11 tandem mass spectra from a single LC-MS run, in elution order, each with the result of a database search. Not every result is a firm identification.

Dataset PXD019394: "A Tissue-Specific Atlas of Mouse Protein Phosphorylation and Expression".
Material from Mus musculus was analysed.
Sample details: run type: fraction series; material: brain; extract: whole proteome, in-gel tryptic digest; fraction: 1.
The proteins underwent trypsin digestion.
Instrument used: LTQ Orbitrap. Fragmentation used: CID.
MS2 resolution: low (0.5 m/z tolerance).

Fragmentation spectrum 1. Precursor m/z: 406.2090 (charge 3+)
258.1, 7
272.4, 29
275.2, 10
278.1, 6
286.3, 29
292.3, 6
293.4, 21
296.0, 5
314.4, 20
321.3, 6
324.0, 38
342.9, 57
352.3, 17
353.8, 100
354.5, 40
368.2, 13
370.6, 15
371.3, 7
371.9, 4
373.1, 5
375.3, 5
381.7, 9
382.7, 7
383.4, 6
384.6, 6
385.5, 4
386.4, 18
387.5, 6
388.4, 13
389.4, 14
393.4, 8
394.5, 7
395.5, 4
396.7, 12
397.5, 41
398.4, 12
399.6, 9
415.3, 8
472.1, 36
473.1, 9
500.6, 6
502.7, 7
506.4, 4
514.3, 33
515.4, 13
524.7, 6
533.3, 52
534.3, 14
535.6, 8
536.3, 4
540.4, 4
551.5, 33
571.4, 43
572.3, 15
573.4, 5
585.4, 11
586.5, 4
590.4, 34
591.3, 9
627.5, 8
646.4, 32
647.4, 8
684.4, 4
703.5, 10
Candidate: REEVLE(+57.02)EGAK (confidence 20%); or RE(+57.02)EVLEEGAK (confidence 15%); or (+57.02)-REEVLEEGAK (confidence 15%); or REE(+57.02)VLEEGAK (confidence 15%)
The peaks do not settle the modification site.
Explained peaks, taking the likeliest candidate:
258.1, 7 unknown
272.4, 29 unknown
275.2, 10 y3
278.1, 6 unknown
286.3, 29 b2
292.3, 6 unknown
293.4, 21 unknown
296.0, 5 unknown
314.4, 20 b5^2
321.3, 6 unknown
324.0, 38 unknown
342.9, 57 unknown
352.3, 17 y6^2
353.8, 100 unknown
354.5, 40 unknown
368.2, 13 unknown
370.6, 15 unknown
371.3, 7 unknown
371.9, 4 unknown
373.1, 5 unknown
375.3, 5 unknown
381.7, 9 unknown
382.7, 7 unknown
383.4, 6 unknown
384.6, 6 unknown
385.5, 4 unknown
386.4, 18 unknown
387.5, 6 unknown
388.4, 13 unknown
389.4, 14 unknown
393.4, 8 unknown
394.5, 7 unknown
395.5, 4 unknown
396.7, 12 unknown
397.5, 41 unknown
398.4, 12 unknown
399.6, 9 unknown
415.3, 8 b3
472.1, 36 b7^2
473.1, 9 unknown
500.6, 6 unknown
502.7, 7 unknown
506.4, 4 unknown
514.3, 33 b4
515.4, 13 b4 13C
524.7, 6 unknown
533.3, 52 unknown
534.3, 14 unknown
535.6, 8 unknown
536.3, 4 unknown
540.4, 4 unknown
551.5, 33 unknown
571.4, 43 unknown
572.3, 15 unknown
573.4, 5 unknown
585.4, 11 unknown
586.5, 4 unknown
590.4, 34 y5
591.3, 9 y5 13C
627.5, 8 b5
646.4, 32 unknown
647.4, 8 unknown
684.4, 4 unknown
703.5, 10 y6

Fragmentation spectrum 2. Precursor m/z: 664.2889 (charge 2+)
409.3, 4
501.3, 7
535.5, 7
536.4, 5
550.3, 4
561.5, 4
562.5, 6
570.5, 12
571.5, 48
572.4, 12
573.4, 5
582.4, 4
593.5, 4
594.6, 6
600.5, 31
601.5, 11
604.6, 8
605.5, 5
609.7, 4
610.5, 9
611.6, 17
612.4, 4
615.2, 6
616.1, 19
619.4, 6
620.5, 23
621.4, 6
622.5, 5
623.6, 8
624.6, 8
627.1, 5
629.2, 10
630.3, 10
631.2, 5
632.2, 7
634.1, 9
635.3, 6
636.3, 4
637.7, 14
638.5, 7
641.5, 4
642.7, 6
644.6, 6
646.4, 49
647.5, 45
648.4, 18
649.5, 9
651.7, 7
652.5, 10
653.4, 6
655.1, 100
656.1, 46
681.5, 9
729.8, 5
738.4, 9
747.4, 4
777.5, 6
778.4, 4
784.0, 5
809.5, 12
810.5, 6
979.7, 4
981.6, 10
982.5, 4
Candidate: SVC(+57.02)GN(+0.98)QSNAYAR (confidence 60%); or SVC(+57.02)GNQ(+0.98)SNAYAR (confidence 30%)
The peaks do not settle the modification site.
From protein: HECT domain E3 ubiquitin protein ligase 4 (Hectd4, E9Q2E4); Location: 80-91
Explained peaks, taking the likeliest candidate:
409.3, 4 y3
501.3, 7 b5-H2O
535.5, 7 unknown
536.4, 5 unknown
550.3, 4 unknown
561.5, 4 unknown
562.5, 6 unknown
570.5, 12 unknown
571.5, 48 y10^2
572.4, 12 unknown
573.4, 5 unknown
582.4, 4 unknown
593.5, 4 unknown
594.6, 6 unknown
600.5, 31 unknown
601.5, 11 unknown
604.6, 8 unknown
605.5, 5 unknown
609.7, 4 unknown
610.5, 9 unknown
611.6, 17 unknown
612.4, 4 unknown
615.2, 6 unknown
616.1, 19 unknown
619.4, 6 unknown
620.5, 23 unknown
621.4, 6 unknown
622.5, 5 unknown
623.6, 8 unknown
624.6, 8 unknown
627.1, 5 unknown
629.2, 10 b6-H2O
630.3, 10 unknown
631.2, 5 unknown
632.2, 7 unknown
634.1, 9 unknown
635.3, 6 unknown
636.3, 4 unknown
637.7, 14 unknown
638.5, 7 unknown
641.5, 4 unknown
642.7, 6 unknown
644.6, 6 unknown
646.4, 49 unknown
647.5, 45 unknown
648.4, 18 unknown
649.5, 9 unknown
651.7, 7 unknown
652.5, 10 unknown
653.4, 6 unknown
655.1, 100 prec-H2O^2
656.1, 46 unknown
681.5, 9 y6
729.8, 5 unknown
738.4, 9 unknown
747.4, 4 unknown
777.5, 6 unknown
778.4, 4 unknown
784.0, 5 unknown
809.5, 12 y7
810.5, 6 y7 13C
979.7, 4 unknown
981.6, 10 y9
982.5, 4 y9 13C

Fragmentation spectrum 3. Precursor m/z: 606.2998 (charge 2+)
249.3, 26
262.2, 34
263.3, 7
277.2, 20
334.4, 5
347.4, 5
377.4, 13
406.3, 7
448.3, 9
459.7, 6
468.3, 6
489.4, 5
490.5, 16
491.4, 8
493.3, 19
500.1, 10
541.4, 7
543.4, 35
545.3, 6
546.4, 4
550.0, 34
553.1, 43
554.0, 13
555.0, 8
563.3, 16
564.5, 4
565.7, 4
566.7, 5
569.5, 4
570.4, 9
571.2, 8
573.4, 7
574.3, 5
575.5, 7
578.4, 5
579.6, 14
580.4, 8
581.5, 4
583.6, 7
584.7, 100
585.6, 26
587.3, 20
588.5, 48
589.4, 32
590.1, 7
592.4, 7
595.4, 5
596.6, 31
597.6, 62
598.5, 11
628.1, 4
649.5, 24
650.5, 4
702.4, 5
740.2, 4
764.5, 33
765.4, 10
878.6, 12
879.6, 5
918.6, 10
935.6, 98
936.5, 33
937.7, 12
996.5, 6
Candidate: LYGNN(+0.98)GVSSTAK (confidence 99%)
PTMs: deamidation on N5; From protein: Protocadherin Fat 3 (Fat3, Q8BNA6); Location: 239-250
Explained peaks:
249.3, 26 a2
262.2, 34 unknown
263.3, 7 unknown
277.2, 20 b2
334.4, 5 b3
347.4, 5 unknown
377.4, 13 unknown
406.3, 7 y4
448.3, 9 b4
459.7, 6 unknown
468.3, 6 y10^2
489.4, 5 unknown
490.5, 16 unknown
491.4, 8 unknown
493.3, 19 y5
500.1, 10 unknown
541.4, 7 unknown
543.4, 35 unknown
545.3, 6 b5-H2O
546.4, 4 unknown
550.0, 34 y11^2
553.1, 43 unknown
554.0, 13 unknown
555.0, 8 unknown
563.3, 16 b5
564.5, 4 unknown
565.7, 4 unknown
566.7, 5 unknown
569.5, 4 unknown
570.4, 9 unknown
571.2, 8 unknown
573.4, 7 unknown
574.3, 5 unknown
575.5, 7 y6-NH3
578.4, 5 unknown
579.6, 14 unknown
580.4, 8 unknown
581.5, 4 unknown
583.6, 7 unknown
584.7, 100 unknown
585.6, 26 unknown
587.3, 20 unknown
588.5, 48 unknown
589.4, 32 unknown
590.1, 7 unknown
592.4, 7 unknown
595.4, 5 unknown
596.6, 31 unknown
597.6, 62 prec-H2O^2
598.5, 11 unknown
628.1, 4 unknown
649.5, 24 y7
650.5, 4 y7 13C
702.4, 5 b7-NH3
740.2, 4 unknown
764.5, 33 y8
765.4, 10 y8 13C
878.6, 12 y9
879.6, 5 y9 13C
918.6, 10 y10-NH3
935.6, 98 y10
936.5, 33 y10 13C
937.7, 12 unknown
996.5, 6 unknown

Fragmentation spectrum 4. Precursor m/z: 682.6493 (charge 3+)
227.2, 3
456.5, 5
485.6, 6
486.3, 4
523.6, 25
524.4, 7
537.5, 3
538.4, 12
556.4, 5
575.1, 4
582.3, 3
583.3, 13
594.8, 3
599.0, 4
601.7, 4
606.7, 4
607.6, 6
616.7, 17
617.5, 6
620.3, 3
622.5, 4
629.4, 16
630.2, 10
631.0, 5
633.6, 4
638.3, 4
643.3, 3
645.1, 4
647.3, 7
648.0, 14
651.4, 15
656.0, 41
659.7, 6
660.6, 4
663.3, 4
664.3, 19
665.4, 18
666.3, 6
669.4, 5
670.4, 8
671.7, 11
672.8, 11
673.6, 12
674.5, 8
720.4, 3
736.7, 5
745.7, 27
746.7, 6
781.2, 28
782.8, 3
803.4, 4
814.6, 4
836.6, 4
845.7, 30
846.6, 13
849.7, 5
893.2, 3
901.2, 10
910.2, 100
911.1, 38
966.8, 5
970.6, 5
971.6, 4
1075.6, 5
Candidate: LLEEAEERPEEGGEQ(+0.98)SSR (confidence 90%)
PTMs: deamidation on Q15; From protein: A-kinase anchor protein 9 (Akap9, Q70FJ1); Location: 2603-2620
Explained peaks:
227.2, 3 b2
456.5, 5 unknown
485.6, 6 unknown
486.3, 4 unknown
523.6, 25 unknown
524.4, 7 unknown
537.5, 3 unknown
538.4, 12 b5-H2O or y10^2
556.4, 5 b5
575.1, 4 unknown
582.3, 3 unknown
583.3, 13 unknown
594.8, 3 unknown
599.0, 4 b10^2
601.7, 4 unknown
606.7, 4 unknown
607.6, 6 unknown
616.7, 17 y11^2
617.5, 6 unknown
620.3, 3 unknown
622.5, 4 unknown
629.4, 16 unknown
630.2, 10 unknown
631.0, 5 unknown
633.6, 4 unknown
638.3, 4 unknown
643.3, 3 unknown
645.1, 4 unknown
647.3, 7 y6-NH3
648.0, 14 unknown
651.4, 15 unknown
656.0, 41 unknown
659.7, 6 unknown
660.6, 4 unknown
663.3, 4 b11^2
664.3, 19 y6
665.4, 18 unknown
666.3, 6 unknown
669.4, 5 unknown
670.4, 8 unknown
671.7, 11 unknown
672.8, 11 y12-NH3^2 or y12-H2O^2
673.6, 12 unknown
674.5, 8 unknown
720.4, 3 b13^2
736.7, 5 unknown
745.7, 27 y13^2
746.7, 6 unknown
781.2, 28 y14^2
782.8, 3 unknown
803.4, 4 unknown
814.6, 4 b7
836.6, 4 unknown
845.7, 30 y15^2
846.6, 13 unknown
849.7, 5 unknown
893.2, 3 unknown
901.2, 10 unknown
910.2, 100 y16^2
911.1, 38 unknown
966.8, 5 unknown
970.6, 5 b8
971.6, 4 unknown
1075.6, 5 unknown

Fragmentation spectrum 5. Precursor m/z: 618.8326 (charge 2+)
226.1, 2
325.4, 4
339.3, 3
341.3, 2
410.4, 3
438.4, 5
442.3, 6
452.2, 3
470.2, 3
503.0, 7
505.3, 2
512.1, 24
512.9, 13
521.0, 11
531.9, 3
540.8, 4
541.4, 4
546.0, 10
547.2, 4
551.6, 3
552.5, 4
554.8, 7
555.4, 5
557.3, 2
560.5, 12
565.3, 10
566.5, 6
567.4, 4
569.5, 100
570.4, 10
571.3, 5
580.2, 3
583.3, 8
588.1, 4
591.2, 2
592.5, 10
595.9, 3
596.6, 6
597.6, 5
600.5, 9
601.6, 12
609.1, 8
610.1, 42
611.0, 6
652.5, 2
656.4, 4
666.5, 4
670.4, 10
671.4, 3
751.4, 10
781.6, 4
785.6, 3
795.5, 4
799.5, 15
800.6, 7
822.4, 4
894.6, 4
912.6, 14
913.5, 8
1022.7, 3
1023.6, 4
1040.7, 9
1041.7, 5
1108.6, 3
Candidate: VPQIEVETH(+57.02)K (confidence 85%)
PTMs: carbamidomethylation on H9; From protein: Cytoplasmic dynein 1 heavy chain 1 (Dync1h1, Q9JHU4); Location: 2550-2559
Explained peaks:
226.1, 2 unknown
325.4, 4 unknown
339.3, 3 unknown
341.3, 2 y2
410.4, 3 a4
438.4, 5 b4
442.3, 6 y3
452.2, 3 unknown
470.2, 3 unknown
503.0, 7 unknown
505.3, 2 unknown
512.1, 24 unknown
512.9, 13 unknown
521.0, 11 y8^2
531.9, 3 unknown
540.8, 4 unknown
541.4, 4 unknown
546.0, 10 b9^2
547.2, 4 unknown
551.6, 3 unknown
552.5, 4 unknown
554.8, 7 unknown
555.4, 5 unknown
557.3, 2 unknown
560.5, 12 y9-H2O^2
565.3, 10 unknown
566.5, 6 unknown
567.4, 4 b5
569.5, 100 y9^2
570.4, 10 unknown
571.3, 5 y4
580.2, 3 unknown
583.3, 8 unknown
588.1, 4 unknown
591.2, 2 unknown
592.5, 10 unknown
595.9, 3 unknown
596.6, 6 unknown
597.6, 5 unknown
600.5, 9 unknown
601.6, 12 unknown
609.1, 8 unknown
610.1, 42 prec-H2O^2
611.0, 6 unknown
652.5, 2 y5-H2O
656.4, 4 unknown
666.5, 4 b6
670.4, 10 y5
671.4, 3 y5 13C
751.4, 10 unknown
781.6, 4 y6-H2O
785.6, 3 unknown
795.5, 4 b7
799.5, 15 y6
800.6, 7 y6 13C
822.4, 4 unknown
894.6, 4 y7-H2O
912.6, 14 y7
913.5, 8 y7 13C
1022.7, 3 y8-H2O
1023.6, 4 y8-NH3
1040.7, 9 y8
1041.7, 5 y8 13C
1108.6, 3 unknown

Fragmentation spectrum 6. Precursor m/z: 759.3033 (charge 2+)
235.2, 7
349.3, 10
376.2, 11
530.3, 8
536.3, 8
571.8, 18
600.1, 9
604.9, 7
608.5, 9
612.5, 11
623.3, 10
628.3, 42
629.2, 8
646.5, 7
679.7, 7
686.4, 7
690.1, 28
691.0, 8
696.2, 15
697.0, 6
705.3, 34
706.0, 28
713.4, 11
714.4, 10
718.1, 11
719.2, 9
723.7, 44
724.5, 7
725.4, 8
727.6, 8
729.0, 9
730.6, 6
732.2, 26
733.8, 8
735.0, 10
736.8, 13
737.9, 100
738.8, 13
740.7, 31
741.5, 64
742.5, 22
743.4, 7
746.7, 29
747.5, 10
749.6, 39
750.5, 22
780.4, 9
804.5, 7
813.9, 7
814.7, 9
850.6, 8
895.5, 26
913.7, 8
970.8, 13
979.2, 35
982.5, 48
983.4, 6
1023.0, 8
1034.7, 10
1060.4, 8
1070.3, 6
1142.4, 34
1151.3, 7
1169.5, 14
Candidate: DFLC(+57.02)SN(+0.98)GDC(+57.02)VSSR (confidence 98%)
PTMs: carbamidomethylation on C4, deamidation on N6 and carbamidomethylation on C9; From protein: Low-density lipoprotein receptor-related protein 1B (Lrp1b, Q9JI18); Location: 3519-3531
Explained peaks:
235.2, 7 a2
349.3, 10 y3
376.2, 11 b3
530.3, 8 unknown
536.3, 8 b4
571.8, 18 y10^2
600.1, 9 unknown
604.9, 7 unknown
608.5, 9 y5
612.5, 11 unknown
623.3, 10 b5
628.3, 42 y11^2
629.2, 8 unknown
646.5, 7 unknown
679.7, 7 unknown
686.4, 7 unknown
690.1, 28 unknown
691.0, 8 unknown
696.2, 15 unknown
697.0, 6 unknown
705.3, 34 unknown
706.0, 28 unknown
713.4, 11 unknown
714.4, 10 unknown
718.1, 11 unknown
719.2, 9 unknown
723.7, 44 y6
724.5, 7 y6 13C
725.4, 8 unknown
727.6, 8 unknown
729.0, 9 unknown
730.6, 6 unknown
732.2, 26 unknown
733.8, 8 unknown
735.0, 10 unknown
736.8, 13 unknown
737.9, 100 unknown
738.8, 13 unknown
740.7, 31 unknown
741.5, 64 unknown
742.5, 22 unknown
743.4, 7 unknown
746.7, 29 unknown
747.5, 10 unknown
749.6, 39 unknown
750.5, 22 unknown
780.4, 9 y7
804.5, 7 unknown
813.9, 7 unknown
814.7, 9 unknown
850.6, 8 unknown
895.5, 26 y8
913.7, 8 unknown
970.8, 13 unknown
979.2, 35 unknown
982.5, 48 y9
983.4, 6 y9 13C
1023.0, 8 unknown
1034.7, 10 unknown
1060.4, 8 unknown
1070.3, 6 b9
1142.4, 34 y10
1151.3, 7 b10-H2O
1169.5, 14 b10

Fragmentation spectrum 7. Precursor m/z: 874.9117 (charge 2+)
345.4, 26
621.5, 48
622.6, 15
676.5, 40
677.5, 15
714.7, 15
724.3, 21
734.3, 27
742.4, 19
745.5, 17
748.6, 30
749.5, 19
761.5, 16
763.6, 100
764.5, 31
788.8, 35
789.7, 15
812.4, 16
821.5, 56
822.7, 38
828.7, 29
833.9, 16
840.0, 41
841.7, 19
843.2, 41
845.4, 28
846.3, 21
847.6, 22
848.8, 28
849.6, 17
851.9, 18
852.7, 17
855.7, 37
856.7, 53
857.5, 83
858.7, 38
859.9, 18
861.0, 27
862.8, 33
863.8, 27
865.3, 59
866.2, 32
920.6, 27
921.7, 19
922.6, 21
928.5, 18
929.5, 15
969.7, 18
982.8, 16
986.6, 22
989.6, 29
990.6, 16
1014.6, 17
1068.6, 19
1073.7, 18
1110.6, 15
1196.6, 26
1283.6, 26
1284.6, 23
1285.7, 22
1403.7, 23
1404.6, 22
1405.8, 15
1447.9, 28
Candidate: TAEYSEM(+15.99)VSLFETPK isolated at M+1 (confidence 99%)
PTMs: oxidation on M7; From protein: Vacuolar protein sorting 13D (Vps13d, B1ART2); Location: 1334-1348
Explained peaks:
345.4, 26 y3
621.5, 48 y5
622.6, 15 y5 13C
676.5, 40 unknown
677.5, 15 unknown
714.7, 15 unknown
724.3, 21 unknown
734.3, 27 y6
742.4, 19 unknown
745.5, 17 unknown
748.6, 30 unknown
749.5, 19 unknown
761.5, 16 unknown
763.6, 100 unknown
764.5, 31 unknown
788.8, 35 y13^2
789.7, 15 unknown
812.4, 16 unknown
821.5, 56 y7
822.7, 38 unknown
828.7, 29 unknown
833.9, 16 unknown
840.0, 41 unknown
841.7, 19 unknown
843.2, 41 unknown
845.4, 28 unknown
846.3, 21 unknown
847.6, 22 unknown
848.8, 28 unknown
849.6, 17 unknown
851.9, 18 unknown
852.7, 17 unknown
855.7, 37 unknown
856.7, 53 unknown
857.5, 83 unknown
858.7, 38 unknown
859.9, 18 unknown
861.0, 27 unknown
862.8, 33 unknown
863.8, 27 unknown
865.3, 59 prec-H2O^2
866.2, 32 unknown
920.6, 27 y8
921.7, 19 y8 13C
922.6, 21 unknown
928.5, 18 unknown
929.5, 15 unknown
969.7, 18 unknown
982.8, 16 unknown
986.6, 22 unknown
989.6, 29 unknown
990.6, 16 unknown
1014.6, 17 b9
1068.6, 19 unknown
1073.7, 18 unknown
1110.6, 15 unknown
1196.6, 26 y10
1283.6, 26 y11
1284.6, 23 y11 13C
1285.7, 22 unknown
1403.7, 23 b12
1404.6, 22 b12 13C
1405.8, 15 unknown
1447.9, 28 unknown

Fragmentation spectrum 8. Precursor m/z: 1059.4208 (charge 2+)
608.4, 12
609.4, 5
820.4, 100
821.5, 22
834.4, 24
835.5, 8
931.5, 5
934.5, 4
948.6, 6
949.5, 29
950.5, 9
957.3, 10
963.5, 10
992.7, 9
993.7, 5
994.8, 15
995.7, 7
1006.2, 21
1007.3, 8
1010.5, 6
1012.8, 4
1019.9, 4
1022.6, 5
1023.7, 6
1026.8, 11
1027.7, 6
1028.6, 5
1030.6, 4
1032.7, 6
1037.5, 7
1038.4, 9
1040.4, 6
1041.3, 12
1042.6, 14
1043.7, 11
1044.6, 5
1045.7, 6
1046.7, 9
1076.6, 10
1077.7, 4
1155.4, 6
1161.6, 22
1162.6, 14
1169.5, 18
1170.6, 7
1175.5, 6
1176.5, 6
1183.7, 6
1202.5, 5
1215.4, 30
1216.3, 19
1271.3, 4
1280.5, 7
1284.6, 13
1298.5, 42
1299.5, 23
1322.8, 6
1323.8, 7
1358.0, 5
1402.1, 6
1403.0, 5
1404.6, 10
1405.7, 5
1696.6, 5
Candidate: C(+71.04)SC(+57.02)YEGWVLEPDGESC(+57.02)R (confidence 35%)
Explained peaks:
608.4, 12 y5
609.4, 5 y5 13C
820.4, 100 y7
821.5, 22 y7 13C
834.4, 24 unknown
835.5, 8 unknown
931.5, 5 y8-H2O
934.5, 4 unknown
948.6, 6 unknown
949.5, 29 y8
950.5, 9 y8 13C
957.3, 10 b7
963.5, 10 y16-H2O^2
992.7, 9 unknown
993.7, 5 unknown
994.8, 15 unknown
995.7, 7 unknown
1006.2, 21 unknown
1007.3, 8 unknown
1010.5, 6 unknown
1012.8, 4 unknown
1019.9, 4 unknown
1022.6, 5 unknown
1023.7, 6 unknown
1026.8, 11 unknown
1027.7, 6 unknown
1028.6, 5 unknown
1030.6, 4 unknown
1032.7, 6 unknown
1037.5, 7 unknown
1038.4, 9 b8-H2O
1040.4, 6 unknown
1041.3, 12 unknown
1042.6, 14 unknown
1043.7, 11 unknown
1044.6, 5 unknown
1045.7, 6 unknown
1046.7, 9 unknown
1076.6, 10 unknown
1077.7, 4 unknown
1155.4, 6 unknown
1161.6, 22 y10
1162.6, 14 y10 13C
1169.5, 18 b9
1170.6, 7 b9 13C
1175.5, 6 unknown
1176.5, 6 unknown
1183.7, 6 unknown
1202.5, 5 unknown
1215.4, 30 unknown
1216.3, 19 unknown
1271.3, 4 unknown
1280.5, 7 b10-H2O
1284.6, 13 unknown
1298.5, 42 b10
1299.5, 23 b10 13C
1322.8, 6 unknown
1323.8, 7 unknown
1358.0, 5 unknown
1402.1, 6 unknown
1403.0, 5 unknown
1404.6, 10 y12
1405.7, 5 y12 13C
1696.6, 5 unknown

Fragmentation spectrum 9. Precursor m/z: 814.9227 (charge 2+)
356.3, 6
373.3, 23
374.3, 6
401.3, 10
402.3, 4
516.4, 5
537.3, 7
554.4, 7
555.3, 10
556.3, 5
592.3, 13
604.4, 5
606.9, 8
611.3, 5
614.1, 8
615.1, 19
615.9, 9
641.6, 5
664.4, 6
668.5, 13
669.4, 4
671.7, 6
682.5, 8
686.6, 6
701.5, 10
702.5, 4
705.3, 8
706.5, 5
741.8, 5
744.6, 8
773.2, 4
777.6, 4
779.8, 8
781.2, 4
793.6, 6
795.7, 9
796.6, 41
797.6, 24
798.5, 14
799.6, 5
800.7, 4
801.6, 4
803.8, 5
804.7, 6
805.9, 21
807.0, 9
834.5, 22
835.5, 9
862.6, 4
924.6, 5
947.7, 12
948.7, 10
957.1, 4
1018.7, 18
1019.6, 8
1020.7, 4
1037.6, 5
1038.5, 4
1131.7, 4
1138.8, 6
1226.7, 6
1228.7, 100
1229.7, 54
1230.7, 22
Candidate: GN(+0.98)DIPLALEITNTEK (confidence 95%)
PTMs: deamidation on N2; From protein: E3 ubiquitin-protein ligase HUWE1 (Huwe1, Q4JG03); Location: 1719-1733
Explained peaks:
356.3, 6 unknown
373.3, 23 a4
374.3, 6 unknown
401.3, 10 b4
402.3, 4 unknown
516.4, 5 unknown
537.3, 7 unknown
554.4, 7 unknown
555.3, 10 unknown
556.3, 5 unknown
592.3, 13 y5
604.4, 5 unknown
606.9, 8 unknown
611.3, 5 b6
614.1, 8 unknown
615.1, 19 y11^2
615.9, 9 unknown
641.6, 5 unknown
664.4, 6 b7-H2O
668.5, 13 unknown
669.4, 4 unknown
671.7, 6 unknown
682.5, 8 b7
686.6, 6 unknown
701.5, 10 unknown
702.5, 4 unknown
705.3, 8 y6
706.5, 5 y6 13C
741.8, 5 unknown
744.6, 8 unknown
773.2, 4 unknown
777.6, 4 unknown
779.8, 8 unknown
781.2, 4 unknown
793.6, 6 unknown
795.7, 9 b8
796.6, 41 unknown
797.6, 24 unknown
798.5, 14 unknown
799.6, 5 unknown
800.7, 4 unknown
801.6, 4 unknown
803.8, 5 unknown
804.7, 6 unknown
805.9, 21 prec-H2O^2
807.0, 9 unknown
834.5, 22 y7
835.5, 9 y7 13C
862.6, 4 unknown
924.6, 5 b9
947.7, 12 y8
948.7, 10 unknown
957.1, 4 unknown
1018.7, 18 y9
1019.6, 8 unknown
1020.7, 4 unknown
1037.6, 5 b10
1038.5, 4 b10 13C
1131.7, 4 y10
1138.8, 6 b11
1226.7, 6 unknown
1228.7, 100 y11
1229.7, 54 y11 13C
1230.7, 22 unknown

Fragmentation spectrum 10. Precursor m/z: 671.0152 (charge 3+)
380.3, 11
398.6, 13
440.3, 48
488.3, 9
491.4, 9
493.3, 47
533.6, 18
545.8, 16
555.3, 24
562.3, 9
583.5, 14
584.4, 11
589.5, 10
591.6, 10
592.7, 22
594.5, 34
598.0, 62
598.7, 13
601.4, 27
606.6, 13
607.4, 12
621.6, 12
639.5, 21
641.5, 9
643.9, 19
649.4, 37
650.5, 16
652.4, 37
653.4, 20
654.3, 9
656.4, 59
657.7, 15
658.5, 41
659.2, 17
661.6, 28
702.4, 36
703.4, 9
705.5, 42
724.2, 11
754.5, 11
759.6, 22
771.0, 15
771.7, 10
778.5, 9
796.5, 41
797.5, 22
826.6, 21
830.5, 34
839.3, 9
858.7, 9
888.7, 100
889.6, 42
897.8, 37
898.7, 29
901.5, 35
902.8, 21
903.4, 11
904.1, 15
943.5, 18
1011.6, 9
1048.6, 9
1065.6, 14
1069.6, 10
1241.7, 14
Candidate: LTGSELPSTINAGLYGNFR isolated at M+1 (confidence 99%)
PTMs: none; From protein: CUB and sushi domain-containing protein 3 (Csmd3, Q80T79); Location: 1136-1154
Explained peaks:
380.3, 11 unknown
398.6, 13 unknown
440.3, 48 unknown
488.3, 9 b5
491.4, 9 b10-H2O^2
493.3, 47 y4
533.6, 18 unknown
545.8, 16 unknown
555.3, 24 unknown
562.3, 9 unknown
583.5, 14 unknown
584.4, 11 unknown
589.5, 10 unknown
591.6, 10 unknown
592.7, 22 unknown
594.5, 34 unknown
598.0, 62 unknown
598.7, 13 unknown
601.4, 27 b6
606.6, 13 unknown
607.4, 12 unknown
621.6, 12 b13^2
639.5, 21 unknown
641.5, 9 unknown
643.9, 19 unknown
649.4, 37 unknown
650.5, 16 unknown
652.4, 37 unknown
653.4, 20 unknown
654.3, 9 unknown
656.4, 59 y5
657.7, 15 unknown
658.5, 41 unknown
659.2, 17 unknown
661.6, 28 unknown
702.4, 36 unknown
703.4, 9 unknown
705.5, 42 y13^2
724.2, 11 unknown
754.5, 11 unknown
759.6, 22 b15^2
771.0, 15 unknown
771.7, 10 unknown
778.5, 9 unknown
796.5, 41 unknown
797.5, 22 unknown
826.6, 21 y7 or y15^2
830.5, 34 unknown
839.3, 9 unknown
858.7, 9 unknown
888.7, 100 unknown
889.6, 42 unknown
897.8, 37 unknown
898.7, 29 unknown
901.5, 35 unknown
902.8, 21 unknown
903.4, 11 unknown
904.1, 15 unknown
943.5, 18 unknown
1011.6, 9 y9
1048.6, 9 unknown
1065.6, 14 unknown
1069.6, 10 unknown
1241.7, 14 b13

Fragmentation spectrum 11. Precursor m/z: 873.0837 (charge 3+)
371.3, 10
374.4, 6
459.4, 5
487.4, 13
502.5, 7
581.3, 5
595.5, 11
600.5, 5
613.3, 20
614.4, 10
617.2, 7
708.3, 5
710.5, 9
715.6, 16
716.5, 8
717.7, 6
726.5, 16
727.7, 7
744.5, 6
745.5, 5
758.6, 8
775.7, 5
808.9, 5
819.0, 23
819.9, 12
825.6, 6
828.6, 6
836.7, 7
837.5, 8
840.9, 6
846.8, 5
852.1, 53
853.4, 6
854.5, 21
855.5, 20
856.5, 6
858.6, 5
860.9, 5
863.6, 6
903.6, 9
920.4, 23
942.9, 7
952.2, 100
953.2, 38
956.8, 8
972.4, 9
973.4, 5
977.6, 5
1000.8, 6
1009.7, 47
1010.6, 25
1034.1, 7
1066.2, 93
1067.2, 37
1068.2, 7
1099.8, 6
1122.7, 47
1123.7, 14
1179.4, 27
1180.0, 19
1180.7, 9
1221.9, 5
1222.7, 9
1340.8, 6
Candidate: YPLIIDPSGQATEFIM(+15.99)N(+0.98)EYKDR (confidence 95%)
PTMs: oxidation on M16 and deamidation on N17; From protein: Cytoplasmic dynein 1 heavy chain 1 (Dync1h1, Q9JHU4); Location: 3584-3605
Explained peaks:
371.3, 10 unknown
374.4, 6 b3
459.4, 5 unknown
487.4, 13 b4
502.5, 7 unknown
581.3, 5 y4
595.5, 11 unknown
600.5, 5 b5
613.3, 20 unknown
614.4, 10 unknown
617.2, 7 unknown
708.3, 5 unknown
710.5, 9 y5
715.6, 16 b6
716.5, 8 b6 13C
717.7, 6 unknown
726.5, 16 unknown
727.7, 7 unknown
744.5, 6 unknown
745.5, 5 unknown
758.6, 8 unknown
775.7, 5 unknown
808.9, 5 unknown
819.0, 23 y21^3
819.9, 12 unknown
825.6, 6 y6
828.6, 6 unknown
836.7, 7 unknown
837.5, 8 unknown
840.9, 6 unknown
846.8, 5 unknown
852.1, 53 unknown
853.4, 6 unknown
854.5, 21 unknown
855.5, 20 unknown
856.5, 6 unknown
858.6, 5 unknown
860.9, 5 unknown
863.6, 6 unknown
903.6, 9 y15^2
920.4, 23 unknown
942.9, 7 unknown
952.2, 100 y16^2
953.2, 38 unknown
956.8, 8 b9
972.4, 9 y7
973.4, 5 y7 13C
977.6, 5 unknown
1000.8, 6 unknown
1009.7, 47 y17^2
1010.6, 25 unknown
1034.1, 7 unknown
1066.2, 93 y18^2
1067.2, 37 unknown
1068.2, 7 unknown
1099.8, 6 unknown
1122.7, 47 y19^2
1123.7, 14 unknown
1179.4, 27 y20^2
1180.0, 19 unknown
1180.7, 9 unknown
1221.9, 5 unknown
1222.7, 9 unknown
1340.8, 6 unknown